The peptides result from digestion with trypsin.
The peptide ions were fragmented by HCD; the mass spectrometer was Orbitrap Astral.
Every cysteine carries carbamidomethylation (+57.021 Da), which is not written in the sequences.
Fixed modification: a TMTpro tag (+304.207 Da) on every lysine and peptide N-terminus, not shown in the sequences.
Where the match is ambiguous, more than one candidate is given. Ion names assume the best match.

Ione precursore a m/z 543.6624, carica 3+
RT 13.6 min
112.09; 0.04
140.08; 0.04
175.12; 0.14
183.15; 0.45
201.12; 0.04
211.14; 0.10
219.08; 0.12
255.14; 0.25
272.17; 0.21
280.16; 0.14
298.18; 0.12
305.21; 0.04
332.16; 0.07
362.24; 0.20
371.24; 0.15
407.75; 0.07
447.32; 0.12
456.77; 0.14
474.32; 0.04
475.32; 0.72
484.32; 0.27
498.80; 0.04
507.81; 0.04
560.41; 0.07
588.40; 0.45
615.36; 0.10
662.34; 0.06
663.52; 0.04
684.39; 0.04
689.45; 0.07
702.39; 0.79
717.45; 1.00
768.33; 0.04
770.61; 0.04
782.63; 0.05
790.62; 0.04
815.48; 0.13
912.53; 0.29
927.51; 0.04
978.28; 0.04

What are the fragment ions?
112.09: imm R-NH3, 175.12: y(1), 183.15: int(PI-CO), 201.12: int(IS), 211.14: int(PI), 219.08: int(SM), 255.14: y(2)-NH3, 272.17: y(2), 280.16: int(PIS-H2O), 298.18: int(PIS), 305.21: cleaved tag, 332.16: int(ISM), 362.24: b(1), 371.24: y(3), 447.32: a(2), 456.77: y(8)++, 475.32: b(2), 484.32: y(4), 560.41: a(3), 588.40: b(3), 615.36: y(5), 684.39: y(6)-H2O, 689.45: a(4), 702.39: y(6), 717.45: b(4), 815.48: y(7), 912.53: y(8)

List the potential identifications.
1) GLIEPISMIVPR (very strong)

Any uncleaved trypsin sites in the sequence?
It has none.